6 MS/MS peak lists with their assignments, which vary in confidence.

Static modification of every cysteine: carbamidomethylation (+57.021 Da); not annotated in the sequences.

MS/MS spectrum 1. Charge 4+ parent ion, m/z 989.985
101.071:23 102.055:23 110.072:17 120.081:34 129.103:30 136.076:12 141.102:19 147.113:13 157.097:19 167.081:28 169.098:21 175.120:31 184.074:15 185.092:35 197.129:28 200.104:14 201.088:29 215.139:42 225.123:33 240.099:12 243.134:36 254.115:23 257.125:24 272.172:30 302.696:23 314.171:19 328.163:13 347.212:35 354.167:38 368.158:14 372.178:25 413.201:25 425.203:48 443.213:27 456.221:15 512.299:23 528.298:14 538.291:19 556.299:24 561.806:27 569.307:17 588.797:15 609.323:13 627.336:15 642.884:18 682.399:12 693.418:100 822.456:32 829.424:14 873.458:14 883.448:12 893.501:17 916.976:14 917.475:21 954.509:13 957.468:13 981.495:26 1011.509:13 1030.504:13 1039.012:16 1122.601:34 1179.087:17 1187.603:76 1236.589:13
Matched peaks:
175.120 y1 +R
272.172 y2 +P
693.418 y6
347.212 y6++
1236.589 y22++
957.468 y35++++
243.134 b2 +EL
372.178 b3 +E
443.213 b4 +A
556.299 b5 +L
627.336 b6 +A
883.448 b8 +QQ
1011.509 b9 +Q
642.884 y12-H3PO4++
873.458 y16-H3PO4++
916.976 y17-H3PO4++
981.495 y18-H3PO4++
1039.012 y19-H3PO4++
1187.603 y22-H3PO4++
225.123 b2-H2O
354.167 b3-H2O
425.203 b4-H2O
538.291 b5-H2O
609.323 b6-H2O
102.055 a1
215.139 a2
141.102 AP-CO internal
157.097 PS-CO internal
167.081 PS-H2O internal
169.098 AP internal
185.092 PS internal
200.104 AQ internal
201.088 EA internal
257.125 QQ internal
314.171 LEA internal
328.163 AQQ internal
413.201 PSLD internal
456.221 AQQQ internal
101.071 immonium Q
917.475 y17-H3PO4++ M+1
Shortlist:
1. ELEALAQQQLSTTAPSLDESSNMEPLALQS(ph)PPRAPR via the M+1 peak - 0.75
2. ELEALAQQQLSTTAPSLDESS(ph)NMEPLALQSPPRAPR via the M+1 peak - 0.10
Measured neutral mass: 3955.911 Da (M+1 peak)

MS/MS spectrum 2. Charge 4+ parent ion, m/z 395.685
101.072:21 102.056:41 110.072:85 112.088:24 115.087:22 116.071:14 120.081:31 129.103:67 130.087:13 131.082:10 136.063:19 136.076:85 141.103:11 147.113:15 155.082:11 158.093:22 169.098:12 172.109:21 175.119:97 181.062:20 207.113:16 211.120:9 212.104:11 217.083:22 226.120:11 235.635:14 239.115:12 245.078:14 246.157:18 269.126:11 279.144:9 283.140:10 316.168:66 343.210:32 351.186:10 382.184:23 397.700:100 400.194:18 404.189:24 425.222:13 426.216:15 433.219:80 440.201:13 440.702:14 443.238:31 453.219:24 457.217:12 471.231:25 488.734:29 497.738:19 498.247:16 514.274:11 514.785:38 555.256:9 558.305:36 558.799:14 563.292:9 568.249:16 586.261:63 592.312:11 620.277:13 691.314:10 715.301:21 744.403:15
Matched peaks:
175.119 y1 +R
404.189 y4 +GGD
316.168 y6++ +GR(me)
397.700 y7++ +Y
433.219 y8++ +A
497.738 y9++ +E
555.256 y10++ +D
400.194 b4
471.231 b5 +A
586.261 b6 +D
715.301 b7 +E
158.093 y1-NH3
279.144 y5-NH3++
488.734 y9-H2O++
269.126 b2-NH3
382.184 b4-H2O
453.219 b5-H2O
568.249 b6-H2O
102.056 a1
443.238 a5
217.083 DE-CO internal
245.078 DE internal
112.088 immonium R-NH3
136.076 immonium Y
Shortlist:
1. ERGGADEAYGR(me)GGDR - 0.80
2. ERGGADEAYGRGGD(me)R - 0.05
Measured neutral mass: 1578.711 Da

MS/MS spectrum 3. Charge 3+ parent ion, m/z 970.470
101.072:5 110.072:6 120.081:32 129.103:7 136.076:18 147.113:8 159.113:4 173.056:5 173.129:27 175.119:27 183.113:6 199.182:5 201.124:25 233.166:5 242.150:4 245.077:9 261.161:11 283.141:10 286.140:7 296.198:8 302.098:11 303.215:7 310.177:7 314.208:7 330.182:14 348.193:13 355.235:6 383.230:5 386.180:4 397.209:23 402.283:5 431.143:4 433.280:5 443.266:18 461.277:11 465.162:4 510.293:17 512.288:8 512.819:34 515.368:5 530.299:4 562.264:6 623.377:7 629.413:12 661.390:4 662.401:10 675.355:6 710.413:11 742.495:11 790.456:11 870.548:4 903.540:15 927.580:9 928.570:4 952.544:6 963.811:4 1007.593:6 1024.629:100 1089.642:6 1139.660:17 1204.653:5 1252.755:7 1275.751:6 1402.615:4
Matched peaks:
175.119 y1 +R
303.215 y2 +K
402.283 y3 +V
515.368 y4 +L
629.413 y5 +N
742.495 y6 +I
870.548 y7 +Q
927.580 y8 +G
1024.629 y9 +P
512.819 y9++
1139.660 y10 +D
201.124 b2 +IS
314.208 b3 +I
183.113 b2-H2O
296.198 b3-H2O
173.129 a2
173.056 GD internal
233.166 FI-CO internal
242.150 QI internal
245.077 DE internal
261.161 FI internal
283.141 PGQ internal
286.140 IGD internal
302.098 GDE internal
431.143 DADE internal
465.162 GDEY internal
101.072 immonium Q
120.081 immonium F
136.076 immonium Y
Shortlist:
1. ISIGDEYDADEDEGFIDPGQINLVKR via the M+1 peak - 0.99
Elemental formula: C126H194N32O47; Monoisotopic mass: 2907.3774 Da; Cleavages seen: 12 of 25; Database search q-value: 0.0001; Measured neutral mass: 2908.388 Da (M+1 peak)

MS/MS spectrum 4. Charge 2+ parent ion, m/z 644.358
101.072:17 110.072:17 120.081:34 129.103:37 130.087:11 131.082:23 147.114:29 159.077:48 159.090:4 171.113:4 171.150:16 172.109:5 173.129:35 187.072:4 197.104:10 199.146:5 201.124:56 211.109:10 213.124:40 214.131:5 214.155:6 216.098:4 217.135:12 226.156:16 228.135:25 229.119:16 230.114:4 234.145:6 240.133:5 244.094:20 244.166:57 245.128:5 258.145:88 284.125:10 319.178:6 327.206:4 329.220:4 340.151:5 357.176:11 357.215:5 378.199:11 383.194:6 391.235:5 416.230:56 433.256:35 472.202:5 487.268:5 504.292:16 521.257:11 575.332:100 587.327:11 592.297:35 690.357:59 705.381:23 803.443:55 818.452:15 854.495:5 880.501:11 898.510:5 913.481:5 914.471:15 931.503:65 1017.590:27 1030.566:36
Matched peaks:
433.256 y3 +PFR(me)
504.292 y4 +A
575.332 y5 +A
690.357 y6 +D
803.443 y7 +I
931.503 y8 +Q
1030.566 y9 +V
159.077 b2 +SA
258.145 b3 +V
357.215 b4 +V
172.109 y1-NH3
319.178 y2-NH3
416.230 y3-NH3
487.268 y4-NH3
913.481 y8-H2O
914.471 y8-NH3
240.133 b3-H2O
131.082 a2
329.220 a4
171.113 AV internal
171.150 VV-CO internal
187.072 DA internal
199.146 VV internal
201.124 ID-CO internal
217.135 PF-CO internal
228.135 VQ internal
229.119 ID internal
245.128 PF internal
327.206 VVQ internal
357.176 QID internal
101.072 immonium Q
120.081 immonium F
Shortlist:
1. SAVVQIDAAPFR(me) - 0.90
Elemental formula: C58H94N16O17; Monoisotopic mass: 1286.6983 Da; Cleavages seen: 8 of 11; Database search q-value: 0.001; Measured neutral mass: 1286.701 Da

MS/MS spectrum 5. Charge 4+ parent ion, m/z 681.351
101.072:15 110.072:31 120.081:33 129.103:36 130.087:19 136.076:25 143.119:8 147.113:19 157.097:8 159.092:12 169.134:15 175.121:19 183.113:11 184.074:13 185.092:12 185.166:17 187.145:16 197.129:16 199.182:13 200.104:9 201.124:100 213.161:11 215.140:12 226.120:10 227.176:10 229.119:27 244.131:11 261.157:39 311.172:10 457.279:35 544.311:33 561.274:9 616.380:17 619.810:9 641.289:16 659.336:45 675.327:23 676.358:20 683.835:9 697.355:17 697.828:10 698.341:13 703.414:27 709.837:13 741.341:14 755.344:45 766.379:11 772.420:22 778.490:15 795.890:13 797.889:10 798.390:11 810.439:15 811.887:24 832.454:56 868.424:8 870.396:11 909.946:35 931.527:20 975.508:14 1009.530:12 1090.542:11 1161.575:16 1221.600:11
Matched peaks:
147.113 y1 +K
261.157 y2 +N
457.279 y4 +PV
544.311 y5 +S
659.336 y6 +D
772.420 y7 +L
229.119 b2 +DI
870.396 b8
1221.600 b11 +ITH
675.327 b12++ +Q
755.344 b13++ +C
811.887 b14++ +L
868.424 b15++ +L
129.103 y1-H2O
130.087 y1-NH3
244.131 y2-NH3
810.439 y14-H2O++
641.289 b6-NH3
909.946 b16-H2O++
201.124 a2
157.097 SP-CO internal
169.134 PV-CO internal
185.092 SP internal
187.145 IT-CO internal
197.129 PV internal
199.182 LL-CO internal
215.140 IT internal
227.176 LL internal
311.172 PVN internal
101.072 immonium Q
110.072 immonium H
Shortlist:
1. DISDARPDITHQCLLTLLDSPVNK via the M+1 peak - 0.99
Elemental formula: C116H193N33O40S; Monoisotopic mass: 2720.3803 Da; Cleavages seen: 13 of 23; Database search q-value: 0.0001; Measured neutral mass: 2721.375 Da (M+1 peak)

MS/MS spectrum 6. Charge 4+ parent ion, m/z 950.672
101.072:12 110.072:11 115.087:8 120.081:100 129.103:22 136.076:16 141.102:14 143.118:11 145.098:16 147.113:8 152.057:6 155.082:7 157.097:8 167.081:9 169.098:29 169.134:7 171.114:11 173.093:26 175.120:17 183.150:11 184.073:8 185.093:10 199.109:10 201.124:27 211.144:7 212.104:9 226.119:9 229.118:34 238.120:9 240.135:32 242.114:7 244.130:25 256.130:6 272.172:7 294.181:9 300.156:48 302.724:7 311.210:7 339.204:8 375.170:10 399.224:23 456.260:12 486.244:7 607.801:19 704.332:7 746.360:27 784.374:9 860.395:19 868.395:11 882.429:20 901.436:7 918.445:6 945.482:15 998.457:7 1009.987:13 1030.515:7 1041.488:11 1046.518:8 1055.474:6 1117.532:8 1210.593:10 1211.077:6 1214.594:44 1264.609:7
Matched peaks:
175.120 y1 +R
486.244 y4 +SHS
746.360 y6 +PY
860.395 y7 +N
1030.515 y9 +GL
1117.532 y10 +S
1214.594 y11 +P
607.801 y11++
256.130 b3 +SAP
238.120 b3-H2O
242.114 PSG internal
375.170 PYN internal
110.072 immonium H
120.081 immonium F
136.076 immonium Y
Shortlist:
1. SAPPTAM(ox)SSPNVS(ph)PPHSYSPYNFAPSGLNPYSHSR via the M+2 peak - 0.15
2. SAPPTAM(ox)SS(ph)PNVSPPHSYSPYNFAPSGLNPYSHSR via the M+2 peak - 0.15
3. SAPPTAM(ox)SSPNVSPPHSYS(ph)PYNFAPSGLNPYSHSR via the M+2 peak - 0.10
Measured neutral mass: 3798.659 Da (M+2 peak)

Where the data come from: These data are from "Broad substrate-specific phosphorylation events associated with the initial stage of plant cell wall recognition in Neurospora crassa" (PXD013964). Sample from Neurospora crassa. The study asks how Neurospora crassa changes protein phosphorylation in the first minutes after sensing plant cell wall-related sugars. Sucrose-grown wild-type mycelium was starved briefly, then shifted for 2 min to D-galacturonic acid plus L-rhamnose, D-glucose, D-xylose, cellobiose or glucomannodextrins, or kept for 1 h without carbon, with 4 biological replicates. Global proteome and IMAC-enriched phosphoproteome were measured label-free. Enzyme used for proteolysis: trypsin. Acquisition instrument: Q Exactive.